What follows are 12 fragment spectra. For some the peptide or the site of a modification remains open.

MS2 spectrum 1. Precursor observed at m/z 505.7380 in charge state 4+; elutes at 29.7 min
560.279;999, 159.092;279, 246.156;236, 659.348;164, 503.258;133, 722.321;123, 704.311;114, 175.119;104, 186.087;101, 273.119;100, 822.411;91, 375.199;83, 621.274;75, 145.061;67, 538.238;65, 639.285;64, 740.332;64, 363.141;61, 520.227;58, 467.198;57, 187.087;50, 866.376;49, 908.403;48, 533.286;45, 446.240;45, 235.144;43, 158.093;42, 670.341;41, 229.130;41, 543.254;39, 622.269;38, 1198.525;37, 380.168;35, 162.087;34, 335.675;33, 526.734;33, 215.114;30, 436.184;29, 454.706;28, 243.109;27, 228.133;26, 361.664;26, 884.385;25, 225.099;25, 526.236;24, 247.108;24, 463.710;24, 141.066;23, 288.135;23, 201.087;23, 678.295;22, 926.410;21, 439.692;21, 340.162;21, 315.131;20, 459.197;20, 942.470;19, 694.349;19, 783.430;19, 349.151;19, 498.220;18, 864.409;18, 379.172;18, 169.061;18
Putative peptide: (+57.02)-NAHSATTWSGQYVGGAEAR
Match confidence: about even
Other possibilities: NAH(+57.02)SATTWSGQYVGGAEAR - less likely
Neutral mass: 2018.923 Da
Peak assignments (top candidate): y6+ 560.279, immonium W 159.092, y2+ 246.156, y7+ 659.348, y5+ 503.258, b7-H2O+ 722.321, y1+ 175.119, internal GQ 186.087, internal SGQ 273.119, y8+ 822.411, y3+ 375.199, b6-H2O+ 621.274, internal SG 145.061, b5+ 538.238, b6+ 639.285, b7+ 740.332, b3-NH3+ 363.141, b5-H2O+ 520.227, b4+ 467.198, b8-H2O+ 908.403, y4+ 446.240, y1-NH3+ 158.093, y2-NH3+ 229.130, y6-NH3+ 543.254, b11+ 1198.525, b3+ 380.168, b10-H2O++ 526.734, a2+ 215.114, internal SGQY 436.184, b8-H2O++ 454.706, b2+ 243.109, b7-H2O++ 361.664, b2-H2O+ 225.099, b8++ 463.710, internal TW 288.135, internal AE 201.087, b8+ 926.410, internal GGAE 315.131, internal WSGQ 459.197, internal GQY 349.151, b9-H2O++ 498.220

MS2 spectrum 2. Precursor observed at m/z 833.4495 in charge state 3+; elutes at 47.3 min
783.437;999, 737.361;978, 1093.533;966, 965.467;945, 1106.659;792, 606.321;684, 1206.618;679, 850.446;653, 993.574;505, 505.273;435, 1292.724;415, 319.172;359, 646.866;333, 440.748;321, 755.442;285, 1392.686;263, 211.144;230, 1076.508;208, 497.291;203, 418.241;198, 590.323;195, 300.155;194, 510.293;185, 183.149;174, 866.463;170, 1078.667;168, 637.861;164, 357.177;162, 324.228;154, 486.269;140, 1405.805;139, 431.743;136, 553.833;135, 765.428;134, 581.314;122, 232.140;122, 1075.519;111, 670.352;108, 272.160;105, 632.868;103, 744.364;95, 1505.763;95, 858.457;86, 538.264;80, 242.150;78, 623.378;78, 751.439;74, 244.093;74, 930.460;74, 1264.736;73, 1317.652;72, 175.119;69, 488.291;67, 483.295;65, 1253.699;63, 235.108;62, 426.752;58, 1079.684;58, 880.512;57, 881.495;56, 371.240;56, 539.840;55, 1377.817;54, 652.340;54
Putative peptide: TLRDPSLPLLE(+57.02)LQDIMTSVSGR
Match confidence: highly likely
Other possibilities: none close
Calculated mass: 2497.3210 Da
Bonds covered: 18 of 21
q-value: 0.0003
Neutral mass: 2497.327 Da
Residues the ladder does not order: T1-R3, P5-S6
Peak assignments: b7+ 783.437, y7+ 737.361, y10+ 1093.533, y9+ 965.467, b10+ 1106.659, y6+ 606.321, y11+ 1206.618, y8+ 850.446, b9+ 993.574, y5+ 505.273, b11+ 1292.724, y3+ 319.172, b11++ 646.866, b8++ 440.748, a7+ 755.442, y12+ 1392.686, internal LP 211.144, y10-NH3+ 1076.508, b9++ 497.291, y4+ 418.241, internal LE(+57.02) 300.155, internal PLLE(+57.02) 510.293, internal LP-CO 183.149, a10+ 1078.667, b11-H2O++ 637.861, internal LQD 357.177, internal LPL 324.228, b4+ 486.269, b12+ 1405.805, b8-H2O++ 431.743, b10++ 553.833, b7-H2O+ 765.428, y2+ 232.140, y10-H2O+ 1075.519, b6+ 670.352, internal LE(+57.02)-CO 272.160, y13+ 1505.763, y15++ 858.457, y10-H2O++ 538.264, internal LQ 242.150, internal PLLE(+57.02)L 623.378, internal PLLE(+57.02)LQ 751.439, internal QD 244.093, y1+ 175.119, b15++ 881.495, b3+ 371.240, a12+ 1377.817, b6-H2O+ 652.340

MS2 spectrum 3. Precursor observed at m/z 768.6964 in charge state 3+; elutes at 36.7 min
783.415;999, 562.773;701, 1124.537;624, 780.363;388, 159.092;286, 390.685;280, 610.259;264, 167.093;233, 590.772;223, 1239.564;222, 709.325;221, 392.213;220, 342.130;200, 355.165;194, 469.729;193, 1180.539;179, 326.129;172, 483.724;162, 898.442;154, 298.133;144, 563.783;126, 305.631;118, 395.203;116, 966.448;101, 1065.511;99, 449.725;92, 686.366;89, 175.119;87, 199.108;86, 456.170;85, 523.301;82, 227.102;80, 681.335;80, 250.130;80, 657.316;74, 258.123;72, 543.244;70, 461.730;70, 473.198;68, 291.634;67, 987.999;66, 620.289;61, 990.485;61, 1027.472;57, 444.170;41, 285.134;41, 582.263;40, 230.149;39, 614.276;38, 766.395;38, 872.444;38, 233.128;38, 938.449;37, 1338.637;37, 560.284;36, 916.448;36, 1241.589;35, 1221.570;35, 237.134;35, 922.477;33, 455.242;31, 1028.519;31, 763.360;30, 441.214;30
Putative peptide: (+57.02)-HMFHVAWVDPEDPYKGYR
Match confidence: about even
Other possibilities: H(+57.02)MFHVAWVDPEDPYKGYR - less likely
Neutral mass: 2303.067 Da
Peak assignments (top candidate): y6+ 783.415, y9++ 562.773, y9+ 1124.537, b6+ 780.363, immonium W 159.092, b6++ 390.685, b4+ 610.259, a1+ 167.093, b9++ 590.772, y10+ 1239.564, b5+ 709.325, y6++ 392.213, internal DPE 342.130, b5++ 355.165, b9+ 1180.539, b2+ 326.129, b7++ 483.724, y7+ 898.442, a2+ 298.133, b4++ 305.631, y3+ 395.203, b7+ 966.448, b8+ 1065.511, y7++ 449.725, y5+ 686.366, y1+ 175.119, internal PE-CO 199.108, y4+ 523.301, internal PE 227.102, a5+ 681.335, internal AW 258.123, b3+ 473.198, y10++ 620.289, internal FH 285.134, a4+ 582.263, y6-NH3+ 766.395, a7+ 938.449, y11+ 1338.637, y15++ 916.448, y10-H2O+ 1221.570, internal HV 237.134, internal FHVA 455.242, y7-NH3++ 441.214

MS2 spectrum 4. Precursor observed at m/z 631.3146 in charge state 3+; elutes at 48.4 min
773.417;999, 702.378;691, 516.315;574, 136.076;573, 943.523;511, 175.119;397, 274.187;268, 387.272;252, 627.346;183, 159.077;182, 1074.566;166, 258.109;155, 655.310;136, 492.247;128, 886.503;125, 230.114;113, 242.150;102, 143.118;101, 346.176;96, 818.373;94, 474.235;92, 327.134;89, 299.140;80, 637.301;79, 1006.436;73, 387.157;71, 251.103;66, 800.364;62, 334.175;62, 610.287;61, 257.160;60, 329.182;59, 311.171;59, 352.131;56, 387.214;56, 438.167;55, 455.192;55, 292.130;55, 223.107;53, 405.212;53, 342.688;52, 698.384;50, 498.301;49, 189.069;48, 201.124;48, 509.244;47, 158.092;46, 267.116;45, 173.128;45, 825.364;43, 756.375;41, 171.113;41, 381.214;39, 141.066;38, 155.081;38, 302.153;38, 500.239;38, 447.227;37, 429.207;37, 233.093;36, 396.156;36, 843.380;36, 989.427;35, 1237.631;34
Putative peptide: YSLQYYMGLAE(+57.02)ELVR
Match confidence: highly likely
Other possibilities: none close
Calculated mass: 1890.9186 Da
Bonds covered: 12 of 14
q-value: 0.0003
Neutral mass: 1890.922 Da
Residues the ladder does not order: Y1-S2, L3-Q4
Peak assignments: y6+ 773.417, y5+ 702.378, y4+ 516.315, immonium Y 136.076, y8+ 943.523, y1+ 175.119, y2+ 274.187, y3+ 387.272, y9+ 1074.566, internal AE(+57.02) 258.109, b5+ 655.310, b4+ 492.247, y7+ 886.503, internal AE(+57.02)-CO 230.114, internal LQ 242.150, internal GL-CO 143.118, b3-H2O+ 346.176, b6+ 818.373, b4-H2O+ 474.235, internal YY 327.134, internal YY-CO 299.140, b5-H2O+ 637.301, b8+ 1006.436, b2+ 251.103, b6-H2O+ 800.364, y2-NH3+ 257.160, internal SLQ 329.182, internal SLQ-H2O 311.171, internal YMG 352.131, y6++ 387.214, internal QYY 455.192, internal QY 292.130, a2+ 223.107, internal LQY 405.212, y5-H2O++ 342.688, y4-H2O+ 498.301, internal MG 189.069, internal SL 201.124, y1-NH3+ 158.092, internal SL-CO 173.128, internal GL 171.113, internal MGL 302.153, internal LAE(+57.02)E 500.239, b2-H2O+ 233.093, y10+ 1237.631

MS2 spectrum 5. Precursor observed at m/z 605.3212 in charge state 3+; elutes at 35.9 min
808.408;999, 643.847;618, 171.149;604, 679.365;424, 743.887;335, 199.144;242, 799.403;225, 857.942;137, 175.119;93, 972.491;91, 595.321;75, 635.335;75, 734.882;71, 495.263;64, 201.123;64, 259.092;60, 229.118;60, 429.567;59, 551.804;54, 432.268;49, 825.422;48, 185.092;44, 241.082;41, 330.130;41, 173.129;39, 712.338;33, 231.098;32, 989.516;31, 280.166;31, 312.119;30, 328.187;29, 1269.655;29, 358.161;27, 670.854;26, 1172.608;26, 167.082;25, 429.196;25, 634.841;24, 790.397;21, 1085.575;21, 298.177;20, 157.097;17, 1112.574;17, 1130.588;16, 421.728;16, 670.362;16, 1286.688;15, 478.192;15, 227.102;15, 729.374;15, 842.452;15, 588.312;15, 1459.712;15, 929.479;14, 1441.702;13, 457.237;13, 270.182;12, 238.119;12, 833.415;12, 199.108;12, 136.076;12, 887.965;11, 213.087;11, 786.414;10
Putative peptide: VVEEAPSIFLD(-18.01)AETRR
Match confidence: more likely than not
Other possibilities: VVEEAPSIFLDAE(-18.01)TRR - less likely
Neutral mass: 1812.942 Da
Peak assignments (top candidate): y14++ 808.408, y11++ 643.847, a2+ 171.149, y12++ 679.365, y13++ 743.887, b2+ 199.144, y14-H2O++ 799.403, y15++ 857.942, y1+ 175.119, y10++ 595.321, y11-NH3++ 635.335, y13-H2O++ 734.882, y8++ 495.263, internal SI 201.123, internal EE 259.092, internal VE 229.118, y9++ 551.804, y3+ 432.268, internal PS 185.092, internal EE-H2O 241.082, internal EEA 330.130, internal SI-CO 173.129, internal ET 231.098, y8+ 989.516, internal PSI-H2O 280.166, internal EEA-H2O 312.119, b3+ 328.187, y11-NH3+ 1269.655, internal VEE 358.161, y12-NH3++ 670.854, y10-NH3+ 1172.608, internal PS-H2O 167.082, internal VEEA 429.196, y11-H2O++ 634.841, internal PSI 298.177, internal PS-CO 157.097, y7++ 421.728, y12-H2O++ 670.362, y11+ 1286.688, y7+ 842.452, internal ET-H2O 213.087

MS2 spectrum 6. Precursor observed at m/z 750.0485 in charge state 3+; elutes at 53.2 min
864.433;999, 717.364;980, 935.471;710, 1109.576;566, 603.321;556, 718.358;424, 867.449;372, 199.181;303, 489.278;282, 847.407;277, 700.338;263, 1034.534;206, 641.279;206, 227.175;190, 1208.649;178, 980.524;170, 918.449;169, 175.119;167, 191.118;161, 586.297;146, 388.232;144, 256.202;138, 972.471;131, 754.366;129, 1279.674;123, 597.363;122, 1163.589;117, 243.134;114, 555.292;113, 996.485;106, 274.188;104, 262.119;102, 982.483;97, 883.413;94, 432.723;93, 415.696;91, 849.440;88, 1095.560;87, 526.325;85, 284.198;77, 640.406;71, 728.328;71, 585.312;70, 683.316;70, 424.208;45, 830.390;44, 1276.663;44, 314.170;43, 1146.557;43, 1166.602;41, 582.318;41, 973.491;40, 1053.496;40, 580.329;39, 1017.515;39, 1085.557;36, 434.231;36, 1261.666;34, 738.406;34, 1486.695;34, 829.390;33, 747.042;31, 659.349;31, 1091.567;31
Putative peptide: LLLE(+57.02)AMDELEVAFNNTNVR
Match confidence: less likely
Other possibilities: (+57.02)-LLLEAMDELEVAFNNTNVR - less likely
Neutral mass: 2247.124 Da
Peak assignments (top candidate): y7+ 864.433, y6+ 717.364, y8+ 935.471, y5+ 603.321, a2+ 199.181, y4+ 489.278, y7-NH3+ 847.407, y6-NH3+ 700.338, y9+ 1034.534, b2+ 227.175, y8-NH3+ 918.449, y1+ 175.119, y5-NH3+ 586.297, y3+ 388.232, b8+ 972.471, b5+ 597.363, y10+ 1163.589, internal EL 243.134, y2+ 274.188, internal FN 262.119, y7++ 432.723, b4+ 526.325, y5-H2O+ 585.312, y7-NH3++ 424.208, y11+ 1276.663, y10-NH3+ 1146.557, y9-NH3+ 1017.515, b9+ 1085.557

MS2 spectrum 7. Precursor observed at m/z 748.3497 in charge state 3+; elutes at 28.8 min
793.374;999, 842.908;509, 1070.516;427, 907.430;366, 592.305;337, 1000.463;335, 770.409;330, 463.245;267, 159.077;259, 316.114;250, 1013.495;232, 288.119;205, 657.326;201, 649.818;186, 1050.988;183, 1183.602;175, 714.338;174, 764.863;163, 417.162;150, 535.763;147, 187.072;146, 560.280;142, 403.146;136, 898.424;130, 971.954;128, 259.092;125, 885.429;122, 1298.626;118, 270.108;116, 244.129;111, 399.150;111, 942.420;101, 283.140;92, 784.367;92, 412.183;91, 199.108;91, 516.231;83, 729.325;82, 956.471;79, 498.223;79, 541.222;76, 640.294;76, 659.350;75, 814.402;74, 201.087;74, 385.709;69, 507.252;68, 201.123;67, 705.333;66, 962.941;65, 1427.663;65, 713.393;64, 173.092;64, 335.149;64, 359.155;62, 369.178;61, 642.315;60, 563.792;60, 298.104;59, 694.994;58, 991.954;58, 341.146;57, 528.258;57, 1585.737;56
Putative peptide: AATGEEVSAEDLGGADLH(+57.02)C(+57.02)RK
Match confidence: more likely than not
Other possibilities: none close
Neutral mass: 2242.027 Da
Peak assignments: y14++ 793.374, y15++ 842.908, y9+ 1070.516, y16++ 907.430, y10++ 592.305, y18++ 1000.463, y5+ 770.409, y3+ 463.245, internal TG 159.077, internal GEE 316.114, y8+ 1013.495, internal TGE 288.119, y4+ 657.326, y11++ 649.818, y19++ 1050.988, y10+ 1183.602, y12++ 714.338, internal TGEE 417.162, y9++ 535.763, internal GE 187.072, internal SAED 403.146, y16-H2O++ 898.424, y17++ 971.954, internal EE 259.092, y11+ 1298.626, internal TGE-H2O 270.108, b3+ 244.129, b4-H2O+ 283.140, y14-H2O++ 784.367, b5-H2O+ 412.183, y7+ 956.471, b6-H2O+ 541.222, b7-H2O+ 640.294, internal AE 201.087, y5++ 385.709, y8++ 507.252, y12-H2O++ 705.333, y17-H2O++ 962.941, y12+ 1427.663, internal AT 173.092, internal ATGE 359.155, internal GEE-H2O 298.104, y18-NH3++ 991.954, y14+ 1585.737

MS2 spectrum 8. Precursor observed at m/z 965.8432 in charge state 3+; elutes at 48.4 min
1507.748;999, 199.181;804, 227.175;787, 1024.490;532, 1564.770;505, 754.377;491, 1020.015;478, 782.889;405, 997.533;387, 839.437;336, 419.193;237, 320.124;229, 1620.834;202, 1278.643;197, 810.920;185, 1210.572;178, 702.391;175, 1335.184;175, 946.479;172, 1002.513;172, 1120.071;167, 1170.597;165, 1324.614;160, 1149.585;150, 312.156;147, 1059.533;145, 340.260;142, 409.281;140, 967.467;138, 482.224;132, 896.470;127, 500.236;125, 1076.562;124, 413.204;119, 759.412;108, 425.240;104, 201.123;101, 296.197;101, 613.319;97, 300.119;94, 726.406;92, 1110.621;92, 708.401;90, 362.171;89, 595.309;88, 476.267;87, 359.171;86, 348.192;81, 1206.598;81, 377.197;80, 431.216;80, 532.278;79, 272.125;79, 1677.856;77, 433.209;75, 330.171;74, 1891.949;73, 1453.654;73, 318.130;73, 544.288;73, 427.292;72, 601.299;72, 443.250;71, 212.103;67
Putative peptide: LILSETSIFD(+57.02)VLPNFFYHSNQVVR
Match confidence: about even
Other possibilities: LILSETSIFDVLPNFFYH(+57.02)SNQVVR - less likely
Neutral mass: 2894.508 Da
Peak assignments (top candidate): y12+ 1507.748, a2+ 199.181, b2+ 227.175, y12++ 754.377, y16++ 1020.015, internal FD(+57.02)V 419.193, internal FD(+57.02) 320.124, y13+ 1620.834, y21++ 1278.643, y13++ 810.920, y6+ 702.391, y22++ 1335.184, y15++ 946.479, y8+ 1002.513, y18++ 1120.071, y19++ 1170.597, y9+ 1149.585, b3+ 340.260, b4-H2O+ 409.281, y17++ 1076.562, internal LS 201.123, internal SET-H2O 300.119, b7-H2O+ 726.406, internal PNF 359.171, internal SIF 348.192, internal LSET 431.216, internal IFD(+57.02)V 532.278, internal D(+57.02)V 272.125, internal IFD(+57.02) 433.209, y15+ 1891.949, internal SET 318.130, b4+ 427.292, internal ILSE 443.250, internal PN 212.103

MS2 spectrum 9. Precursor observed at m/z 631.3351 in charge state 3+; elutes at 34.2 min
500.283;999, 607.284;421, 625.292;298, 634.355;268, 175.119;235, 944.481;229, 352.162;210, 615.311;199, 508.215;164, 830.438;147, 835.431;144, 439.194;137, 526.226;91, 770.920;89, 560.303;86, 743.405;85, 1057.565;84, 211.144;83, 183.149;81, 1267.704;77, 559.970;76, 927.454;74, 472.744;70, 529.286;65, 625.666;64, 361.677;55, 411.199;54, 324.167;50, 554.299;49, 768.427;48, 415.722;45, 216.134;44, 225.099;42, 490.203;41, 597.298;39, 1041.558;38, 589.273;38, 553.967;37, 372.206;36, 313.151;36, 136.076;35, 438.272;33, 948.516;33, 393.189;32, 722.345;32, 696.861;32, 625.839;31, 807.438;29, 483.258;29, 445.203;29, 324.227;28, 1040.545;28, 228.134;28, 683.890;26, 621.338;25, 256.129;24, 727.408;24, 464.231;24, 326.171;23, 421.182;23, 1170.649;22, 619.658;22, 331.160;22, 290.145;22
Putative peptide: (+27.99)-SVHSSVPLLNSKDPIDR
Match confidence: highly likely
Other possibilities: none close
Calculated mass: 1890.9799 Da
Bonds covered: 14 of 16
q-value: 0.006
Neutral mass: 1890.983 Da
Residues the ladder does not order: S1-V2, P14-I15
Peak assignments: y4+ 500.283, b6-H2O+ 607.284, b6+ 625.292, y11++ 634.355, y1+ 175.119, y8+ 944.481, b3+ 352.162, y5+ 615.311, b5-H2O+ 508.215, y7+ 830.438, b8+ 835.431, b4+ 439.194, b5+ 526.226, y14++ 770.920, y15+++ isotope 560.303, y6+ 743.405, y9+ 1057.565, internal PL 211.144, internal PL-CO 183.149, y11+ 1267.704, y15+++ 559.970, y8-NH3+ 927.454, y8++ 472.744, y9++ 529.286, b7++ 361.677, a4+ 411.199, a3+ 324.167, y7++ 415.722, internal SK 216.134, internal HS 225.099, y5-H2O+ 597.298, y6++ 372.206, b6++ 313.151, internal PLLN 438.272, b9+ 948.516, b7+ 722.345, b13++ 696.861, y11-NH3++ 625.839, a8+ 807.438, y4-NH3+ 483.258, internal NSKD 445.203, internal PLL 324.227, y9-NH3+ 1040.545, internal LN 228.134, y12++ 683.890, y13++ 727.408, y8-NH3++ 464.231, internal DPI 326.171, b4-H2O+ 421.182, y10+ 1170.649, internal SKD 331.160, y2+ 290.145

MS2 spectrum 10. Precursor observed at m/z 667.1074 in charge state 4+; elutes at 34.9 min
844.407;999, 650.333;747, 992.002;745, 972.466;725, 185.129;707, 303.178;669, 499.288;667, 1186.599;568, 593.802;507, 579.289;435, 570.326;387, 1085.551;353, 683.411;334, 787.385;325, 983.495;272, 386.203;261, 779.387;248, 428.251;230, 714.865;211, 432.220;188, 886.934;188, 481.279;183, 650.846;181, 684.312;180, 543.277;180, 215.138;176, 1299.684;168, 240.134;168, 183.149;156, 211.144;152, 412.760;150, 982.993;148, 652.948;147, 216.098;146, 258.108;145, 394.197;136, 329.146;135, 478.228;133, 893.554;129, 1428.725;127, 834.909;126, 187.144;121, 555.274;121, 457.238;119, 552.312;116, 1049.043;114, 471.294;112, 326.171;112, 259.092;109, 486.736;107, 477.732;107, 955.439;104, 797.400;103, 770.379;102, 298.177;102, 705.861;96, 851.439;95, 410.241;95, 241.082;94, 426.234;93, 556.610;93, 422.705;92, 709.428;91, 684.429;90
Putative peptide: IAAGEKIPLSQEEITLQGHAFE(+57.02)AR
Match confidence: about even
Other possibilities: none close
Neutral mass: 2664.400 Da
Peak assignments: y7+ 844.407, y5+ 650.333, y17++ 992.002, y8+ 972.466, b2+ 185.129, y10+ 1186.599, y10++ 593.802, y4+ 579.289, b6+ 570.326, y9+ 1085.551, b7+ 683.411, y6+ 787.385, y17-NH3++ 983.495, internal AGEK 386.203, y13++ 779.387, internal GEKI 428.251, y12++ 714.865, y3+ 432.220, y15++ 886.934, y9++ 543.277, internal IT 215.138, y11+ 1299.684, internal IP-CO 183.149, internal IP 211.144, y17-H2O++ 982.993, internal SQ 216.098, internal QE 258.108, y6++ 394.197, internal AAGE 329.146, y8-NH3++ 478.228, b9+ 893.554, y12+ 1428.725, y14-NH3++ 834.909, internal IT-CO 187.144, internal PLSQE 555.274, b6-H2O+ 552.312, internal EE 259.092, y8++ 486.736, y8-H2O++ 477.732, y8-NH3+ 955.439, y13-H2O++ 770.379, internal PLS 298.177, y12-H2O++ 705.861, y23+++ 851.439, internal EE-H2O 241.082, internal PLSQ 426.234, y7++ 422.705

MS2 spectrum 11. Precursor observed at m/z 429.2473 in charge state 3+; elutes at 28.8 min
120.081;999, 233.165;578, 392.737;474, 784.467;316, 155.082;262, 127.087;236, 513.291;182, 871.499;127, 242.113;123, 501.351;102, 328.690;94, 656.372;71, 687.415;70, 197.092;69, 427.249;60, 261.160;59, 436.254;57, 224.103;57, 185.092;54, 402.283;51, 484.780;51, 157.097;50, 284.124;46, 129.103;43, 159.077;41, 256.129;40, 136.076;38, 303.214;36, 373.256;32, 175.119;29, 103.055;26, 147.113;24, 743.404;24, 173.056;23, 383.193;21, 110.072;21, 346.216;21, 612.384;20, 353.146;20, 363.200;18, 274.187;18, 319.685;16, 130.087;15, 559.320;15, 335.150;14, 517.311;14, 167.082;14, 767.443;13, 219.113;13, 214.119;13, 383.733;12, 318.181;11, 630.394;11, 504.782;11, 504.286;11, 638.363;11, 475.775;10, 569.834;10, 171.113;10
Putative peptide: FIGPSPE(+57.02)VVRK
Match confidence: more likely than not
Other possibilities: none close
Neutral mass: 1284.720 Da
Peak assignments: immonium F 120.081, a2+ 233.165, y6++ 392.737, y6+ 784.467, internal GP 155.082, internal GP-CO 127.087, y9++ 513.291, y7+ 871.499, internal GPS 242.113, y4+ 501.351, y5+ 687.415, y7-H2O++ 427.249, b2+ 261.160, y7++ 436.254, internal GPS-H2O 224.103, internal PS 185.092, y3+ 402.283, y8++ 484.780, internal PS-CO 157.097, internal PE(+57.02) 284.124, y1-H2O+ 129.103, internal PE(+57.02)-CO 256.129, y2+ 303.214, y1+ 147.113, internal PE(+57.02)V 383.193, y1-NH3+ 130.087, internal PS-H2O 167.082, y6-NH3+ 767.443, y6-H2O++ 383.733, b3+ 318.181, y9-NH3++ 504.782, y9-H2O++ 504.286, internal PE(+57.02)VVR 638.363, y8-H2O++ 475.775, y10++ 569.834, internal IG 171.113

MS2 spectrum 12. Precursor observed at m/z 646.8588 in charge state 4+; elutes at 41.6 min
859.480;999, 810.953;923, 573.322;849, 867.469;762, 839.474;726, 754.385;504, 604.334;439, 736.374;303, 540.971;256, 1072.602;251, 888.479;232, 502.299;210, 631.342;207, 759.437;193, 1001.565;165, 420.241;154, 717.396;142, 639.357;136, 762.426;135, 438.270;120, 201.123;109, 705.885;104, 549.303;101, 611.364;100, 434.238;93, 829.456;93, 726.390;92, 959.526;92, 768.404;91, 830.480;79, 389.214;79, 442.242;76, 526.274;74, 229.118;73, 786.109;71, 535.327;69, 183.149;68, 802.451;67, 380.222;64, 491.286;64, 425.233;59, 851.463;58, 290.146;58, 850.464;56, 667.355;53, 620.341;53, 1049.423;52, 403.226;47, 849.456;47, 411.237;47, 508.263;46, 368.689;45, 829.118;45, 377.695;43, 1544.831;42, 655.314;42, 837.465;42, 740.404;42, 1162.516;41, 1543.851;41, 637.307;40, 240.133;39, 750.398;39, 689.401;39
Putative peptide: VEGRPGASLPPLD(-18.01)LQALEKELVDR
Match confidence: highly likely
Other possibilities: none close
Calculated mass: 2583.4021 Da
Bonds covered: 17 of 23
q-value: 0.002
Neutral mass: 2583.406 Da
Residues the ladder does not order: G3-R4, P5-A7, D13-Q15, D23-R24
Peak assignments: y15++ 859.480, y14++ 810.953, y15+++ 573.322, b9+ 867.469, a9+ 839.474, b8+ 754.385, b8-H2O+ 736.374, y14+++ 540.971, y9+ 1072.602, y7+ 888.479, y4+ 502.299, y5+ 631.342, y6+ 759.437, y8+ 1001.565, a7+ 639.357, y13++ 762.426, a2+ 201.123, y12++ 705.885, internal PLD(-18.01)LQ 549.303, b9++ 434.238, y23+++ isotope 829.456, a8+ 726.390, y3+ 389.214, b4+ 442.242, b2+ 229.118, y22+++ 786.109, y6++ 380.222, b9-H2O++ 425.233, y2+ 290.146, b7+ 667.355, internal PLD(-18.01)LQA 620.341, b9-H2O+ 849.456, b8-H2O++ 368.689, y23+++ 829.118, b8++ 377.695

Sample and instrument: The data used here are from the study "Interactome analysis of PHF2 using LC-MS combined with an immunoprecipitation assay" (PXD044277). The sample was prepared from Homo sapiens. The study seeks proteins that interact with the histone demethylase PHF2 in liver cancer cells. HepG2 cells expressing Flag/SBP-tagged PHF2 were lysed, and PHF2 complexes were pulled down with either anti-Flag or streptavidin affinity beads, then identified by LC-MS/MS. Conditions of this sample: strain: HepG2; material: cells; genotype: overexpression of Flag/SBP-tagged PHF2; extract: streptavidin affinity pull-down; treatment: bait: Flag/SBP-PHF2. The digesting enzyme was trypsin. Fragmentation was carried out by HCD, with Q Exactive as the instrument.